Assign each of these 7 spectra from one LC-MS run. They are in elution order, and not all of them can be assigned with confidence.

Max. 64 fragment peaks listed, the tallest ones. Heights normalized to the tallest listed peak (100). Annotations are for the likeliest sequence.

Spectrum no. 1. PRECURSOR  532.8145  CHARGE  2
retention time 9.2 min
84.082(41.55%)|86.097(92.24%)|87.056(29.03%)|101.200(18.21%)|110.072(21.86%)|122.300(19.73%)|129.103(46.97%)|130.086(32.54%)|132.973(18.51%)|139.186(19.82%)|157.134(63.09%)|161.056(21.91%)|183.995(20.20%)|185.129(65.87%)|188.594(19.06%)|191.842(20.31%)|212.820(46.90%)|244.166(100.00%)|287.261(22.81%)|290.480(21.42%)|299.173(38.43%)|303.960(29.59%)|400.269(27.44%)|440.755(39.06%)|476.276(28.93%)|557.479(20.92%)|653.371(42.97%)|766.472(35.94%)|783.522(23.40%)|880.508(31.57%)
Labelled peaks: 244.166 -> y2 +PK; 653.371 -> y5 +SKH[Carbamidomethyl]; 766.472 -> y6 +L; 880.508 -> y7 +N; 440.755 -> y7 2+; 476.276 -> y8 2+ +A; 185.129 -> b2 +LA; 299.173 -> b3 +N; 129.103 -> y1-H2O; 130.086 -> y1-NH3; 157.134 -> a2; 84.082 -> immonium K-NH3; 86.097 -> immonium L/I; 87.056 -> immonium N; 110.072 -> immonium H
First choice: LANLSKH[Carbamidomethyl]PK
Confidence in the match: toss-up
Other contenders: LANLSK[Carbamidomethyl]HPK (long shot)
Neutral mass: 1063.614 Da

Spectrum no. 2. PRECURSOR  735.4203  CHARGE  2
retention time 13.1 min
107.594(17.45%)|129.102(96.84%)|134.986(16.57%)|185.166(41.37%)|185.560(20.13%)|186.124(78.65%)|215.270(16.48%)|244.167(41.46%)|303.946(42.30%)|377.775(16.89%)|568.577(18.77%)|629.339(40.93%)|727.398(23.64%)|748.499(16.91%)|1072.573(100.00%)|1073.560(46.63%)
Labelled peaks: none made
First choice: none found
Neutral mass: 1468.826 Da

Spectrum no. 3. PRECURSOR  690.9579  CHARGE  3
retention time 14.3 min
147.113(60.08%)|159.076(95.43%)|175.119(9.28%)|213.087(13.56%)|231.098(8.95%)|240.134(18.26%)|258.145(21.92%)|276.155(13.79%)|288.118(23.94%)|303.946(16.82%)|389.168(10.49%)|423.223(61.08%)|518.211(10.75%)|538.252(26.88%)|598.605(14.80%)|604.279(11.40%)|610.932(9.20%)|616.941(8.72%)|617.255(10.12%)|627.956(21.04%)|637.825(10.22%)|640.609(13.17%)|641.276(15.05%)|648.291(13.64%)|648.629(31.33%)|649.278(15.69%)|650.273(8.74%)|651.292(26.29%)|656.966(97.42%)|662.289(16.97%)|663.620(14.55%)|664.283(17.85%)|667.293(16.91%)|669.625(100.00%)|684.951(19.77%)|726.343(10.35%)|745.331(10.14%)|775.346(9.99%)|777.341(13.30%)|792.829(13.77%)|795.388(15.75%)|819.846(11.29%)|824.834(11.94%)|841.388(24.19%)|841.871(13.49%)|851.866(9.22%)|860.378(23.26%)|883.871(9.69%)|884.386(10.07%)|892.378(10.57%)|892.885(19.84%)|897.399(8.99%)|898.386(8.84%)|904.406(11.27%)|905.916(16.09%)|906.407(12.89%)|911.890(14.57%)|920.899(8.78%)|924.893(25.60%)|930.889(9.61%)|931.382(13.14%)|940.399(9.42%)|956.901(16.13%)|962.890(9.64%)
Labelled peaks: 147.113 -> y1 +K; 276.155 -> y2 +E; 423.223 -> y3 +F; 777.341 -> y12 2+; 892.378 -> y14 2+ +TE; 956.901 -> y15 2+ +E; 159.076 -> b2 +SA; 288.118 -> b3 +E; 389.168 -> b4 +T; 518.211 -> b5 +E; 775.346 -> b7 +KE; 824.834 -> b14 2+; 962.890 -> b16 2+ +FE; 258.145 -> y2-H2O; 745.331 -> y12-CH4SO 2+; 860.378 -> y14-CH4SO 2+; 883.871 -> y14-NH3 2+; 669.625 -> p-CH4SO 3+; 684.951 -> p-H2O 3+; 892.885 -> y14 2+ iso1
First choice: SAETEKEMANM[Oxidation]KEEFEK with an aluminium ion in place of three protons (+23.958 Da) (unlocalised)
Confidence in the match: toss-up
Other contenders: SAETEKEM[Oxidation]ANMKEEFEK, carrying an aluminium ion in place of three protons (+23.958 Da) at an undetermined site (long shot)
Neutral mass: 2069.852 Da

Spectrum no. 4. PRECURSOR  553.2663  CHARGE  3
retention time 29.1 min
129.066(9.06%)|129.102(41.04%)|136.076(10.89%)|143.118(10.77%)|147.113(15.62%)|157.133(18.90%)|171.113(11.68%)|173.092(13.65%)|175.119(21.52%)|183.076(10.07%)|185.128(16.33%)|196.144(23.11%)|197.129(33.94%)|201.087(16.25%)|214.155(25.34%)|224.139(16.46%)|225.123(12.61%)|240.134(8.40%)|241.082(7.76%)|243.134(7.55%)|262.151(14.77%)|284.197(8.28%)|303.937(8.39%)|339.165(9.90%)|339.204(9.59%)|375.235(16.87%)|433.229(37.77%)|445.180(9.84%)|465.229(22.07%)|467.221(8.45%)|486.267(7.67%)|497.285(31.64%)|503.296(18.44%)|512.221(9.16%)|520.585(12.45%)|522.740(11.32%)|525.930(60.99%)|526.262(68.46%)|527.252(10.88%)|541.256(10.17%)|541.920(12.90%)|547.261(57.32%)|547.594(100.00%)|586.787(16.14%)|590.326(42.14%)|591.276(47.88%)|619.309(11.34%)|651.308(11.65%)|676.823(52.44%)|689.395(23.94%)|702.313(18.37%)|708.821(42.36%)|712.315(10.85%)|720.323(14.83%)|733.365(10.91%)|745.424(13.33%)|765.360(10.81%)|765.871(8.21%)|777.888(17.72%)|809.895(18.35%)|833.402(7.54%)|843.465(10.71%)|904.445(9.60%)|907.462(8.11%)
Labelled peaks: 175.119 -> y1 +R; 262.151 -> y2 +S; 375.235 -> y3 +L; 503.296 -> y4 +Q; 590.326 -> y5 +S; 689.395 -> y6 +V; 907.462 -> y8 +AM[Oxidation]; 522.740 -> y9 2+ +D[Cation:Na]; 586.787 -> y10 2+ +K; 651.308 -> y11 2+ +E; 708.821 -> y12 2+ +D; 765.360 -> y13 2+ +L; 486.267 -> y4-NH3; 843.465 -> y8-CH4SO; 619.309 -> y11-CH4SO 2+; 676.823 -> y12-CH4SO 2+; 733.365 -> y13-CH4SO 2+; 224.139 -> b2-H2O; 225.123 -> b2-NH3; 339.165 -> b3-H2O; 214.155 -> a2; 547.261 -> p-H2O 3+; 547.594 -> p-NH3 3+
First choice: QLDEKDAM[Oxidation]VSQLSR and a sodium ion in place of a proton (+21.982 Da), position not fixed by the fragments
Confidence in the match: very likely
Neutral mass: 1656.777 Da

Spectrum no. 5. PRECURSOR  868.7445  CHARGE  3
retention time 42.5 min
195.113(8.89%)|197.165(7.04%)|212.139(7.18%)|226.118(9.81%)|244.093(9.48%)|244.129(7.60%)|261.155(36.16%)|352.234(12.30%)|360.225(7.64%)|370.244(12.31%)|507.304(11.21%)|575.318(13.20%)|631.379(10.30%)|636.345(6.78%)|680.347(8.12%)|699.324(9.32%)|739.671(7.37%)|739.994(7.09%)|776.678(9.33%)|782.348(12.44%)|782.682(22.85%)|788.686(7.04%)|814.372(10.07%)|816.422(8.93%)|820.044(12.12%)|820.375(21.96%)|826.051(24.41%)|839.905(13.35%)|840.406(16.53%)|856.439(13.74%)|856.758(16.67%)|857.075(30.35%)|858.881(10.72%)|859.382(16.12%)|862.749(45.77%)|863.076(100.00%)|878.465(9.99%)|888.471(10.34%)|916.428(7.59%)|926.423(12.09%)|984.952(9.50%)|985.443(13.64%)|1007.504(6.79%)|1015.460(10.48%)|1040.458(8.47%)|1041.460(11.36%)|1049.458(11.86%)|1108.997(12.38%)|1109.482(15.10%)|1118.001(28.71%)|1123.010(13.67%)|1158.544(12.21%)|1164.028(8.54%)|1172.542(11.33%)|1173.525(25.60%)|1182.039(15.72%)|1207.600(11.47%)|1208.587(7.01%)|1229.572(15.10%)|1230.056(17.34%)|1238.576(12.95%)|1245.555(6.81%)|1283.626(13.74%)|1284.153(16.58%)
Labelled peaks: 261.155 -> y2 +NK; 360.225 -> y3 +V; 575.318 -> y5 +SQ; 888.471 -> y8 +IAE; 1041.460 -> y9 +D[Cation:Ca]; 699.324 -> y12 2+ +ERA; 984.952 -> y17 2+; 1049.458 -> y18 2+ +E; 1118.001 -> y19 2+ +H; 1182.039 -> y20 2+ +Q; 1238.576 -> y21 2+ +I; 826.051 -> y21 3+; 370.244 -> b3 +KIQ; 507.304 -> b4 +H; 636.345 -> b5 +E; 878.465 -> b7 +LE; 1007.504 -> b8 +E; 1207.600 -> b10 +AE; 858.881 -> b14 2+; 1015.460 -> b17 2+ +IAE; 1123.010 -> b19 2+ +SQ; 1172.542 -> b20 2+ +V; 1229.572 -> b21 2+ +N; 244.129 -> y2-NH3; 1040.458 -> y18-H2O 2+; 1108.997 -> y19-H2O 2+; 1109.482 -> y19-NH3 2+; 1173.525 -> y20-NH3 2+; 1230.056 -> y21-NH3 2+; 352.234 -> b3-H2O; 1164.028 -> b20-NH3 2+; 862.749 -> p-H2O 3+; 863.076 -> p-NH3 3+; 859.382 -> b14 2+ iso1
First choice: KIQHELEEAEERADIAESQVNK with a calcium ion in place of two protons (+37.947 Da) (unlocalised)
Confidence in the match: toss-up
Other contenders: KLQHELEEAEERADIAESQVNK plus a calcium ion in place of two protons (+37.947 Da), site not determined (toss-up)
Neutral mass: 2603.212 Da

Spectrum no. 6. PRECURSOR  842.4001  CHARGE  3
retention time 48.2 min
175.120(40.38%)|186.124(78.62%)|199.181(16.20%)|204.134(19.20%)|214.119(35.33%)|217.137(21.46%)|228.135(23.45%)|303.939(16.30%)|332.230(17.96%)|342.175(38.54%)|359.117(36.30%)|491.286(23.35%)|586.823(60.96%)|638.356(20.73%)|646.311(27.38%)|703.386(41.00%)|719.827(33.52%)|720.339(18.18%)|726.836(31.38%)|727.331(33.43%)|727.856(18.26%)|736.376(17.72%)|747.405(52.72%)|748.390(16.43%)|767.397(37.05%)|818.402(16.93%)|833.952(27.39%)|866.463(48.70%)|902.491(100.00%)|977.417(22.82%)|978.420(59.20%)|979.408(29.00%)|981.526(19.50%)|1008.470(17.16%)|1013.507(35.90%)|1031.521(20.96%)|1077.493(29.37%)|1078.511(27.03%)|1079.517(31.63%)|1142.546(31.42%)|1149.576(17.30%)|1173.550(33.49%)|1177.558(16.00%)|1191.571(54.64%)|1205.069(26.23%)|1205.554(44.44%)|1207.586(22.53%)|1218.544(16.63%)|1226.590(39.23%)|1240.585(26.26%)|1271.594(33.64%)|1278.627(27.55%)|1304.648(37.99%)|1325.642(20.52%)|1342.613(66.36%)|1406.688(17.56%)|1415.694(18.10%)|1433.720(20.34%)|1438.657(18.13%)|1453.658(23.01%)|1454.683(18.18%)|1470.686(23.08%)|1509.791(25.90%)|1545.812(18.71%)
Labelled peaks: 204.134 -> y2 +GK; 332.230 -> y3 +K; 902.491 -> y8; 1031.521 -> y9 +E; 1191.571 -> y10 +C[Carbamidomethyl]; 1304.648 -> y11 +I; 1545.812 -> y13 +LQ; 1205.069 -> y21 2+; 228.135 -> b3 +IGG; 977.417 -> b9; 1218.544 -> b11 +LQ; 186.124 -> y2-H2O; 1013.507 -> y9-H2O; 1173.550 -> y10-H2O; 1415.694 -> y12-NH3; 727.331 -> b8-CH4SO; 978.420 -> b9 iso1
First choice: IGGSEEM[Oxidation]AWLQIC[Carbamidomethyl]EPTEKDKGK isolated at M+3
Confidence in the match: toss-up
Other contenders: IGGSEEM[Oxidation]AWLQ[Deamidated]IC[Carbamidomethyl]EPTEKDKGK isolated at M+2 (toss-up)
Neutral mass: 2524.178 Da (M+3 peak)

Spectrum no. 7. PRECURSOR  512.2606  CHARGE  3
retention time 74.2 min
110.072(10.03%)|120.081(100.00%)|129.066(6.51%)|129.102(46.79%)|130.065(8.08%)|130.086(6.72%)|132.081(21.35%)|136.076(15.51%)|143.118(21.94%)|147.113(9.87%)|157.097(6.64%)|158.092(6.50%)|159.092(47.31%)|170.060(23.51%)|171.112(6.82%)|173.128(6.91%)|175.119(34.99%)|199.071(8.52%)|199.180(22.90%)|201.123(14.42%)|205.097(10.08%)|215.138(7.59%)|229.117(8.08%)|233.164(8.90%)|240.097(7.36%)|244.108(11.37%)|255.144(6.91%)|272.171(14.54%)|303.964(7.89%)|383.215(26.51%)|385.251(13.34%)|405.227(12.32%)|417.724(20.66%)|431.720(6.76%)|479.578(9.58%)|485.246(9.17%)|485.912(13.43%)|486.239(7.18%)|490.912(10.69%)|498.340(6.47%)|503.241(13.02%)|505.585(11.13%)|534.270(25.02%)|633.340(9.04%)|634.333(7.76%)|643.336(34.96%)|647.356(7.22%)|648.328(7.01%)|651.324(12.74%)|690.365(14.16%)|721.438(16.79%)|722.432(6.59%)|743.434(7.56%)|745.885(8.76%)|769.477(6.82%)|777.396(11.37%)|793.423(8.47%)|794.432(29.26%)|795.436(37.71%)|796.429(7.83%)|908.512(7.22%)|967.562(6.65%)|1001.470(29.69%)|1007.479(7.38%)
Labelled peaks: 175.119 -> y1 +R; 405.227 -> y3 +VM; 534.270 -> y4 +E; 633.340 -> y5 +V; 777.396 -> y7 +GS; 1007.479 -> y9 +TE; 171.112 -> b2 +GI; 158.092 -> y1-NH3; 143.118 -> a2; 159.092 -> immonium W
First choice: GIGWLTEGSVEVMR isolated at M+1
Confidence in the match: very likely
Neutral mass: 1533.760 Da (M+1 peak) | Residues whose order the peaks leave open: G1-I2, G3-L5, T6-E7, G8-S9, V12-M13

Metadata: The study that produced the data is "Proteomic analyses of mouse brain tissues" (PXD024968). Organism(s): Mus musculus. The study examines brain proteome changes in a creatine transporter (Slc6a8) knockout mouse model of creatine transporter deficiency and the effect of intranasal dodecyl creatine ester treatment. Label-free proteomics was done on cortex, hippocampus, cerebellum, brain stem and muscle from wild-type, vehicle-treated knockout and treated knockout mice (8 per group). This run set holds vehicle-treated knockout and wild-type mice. The peptides result from digestion with trypsin. The fragmentation method was HCD, and the measurements were made on Q Exactive HF.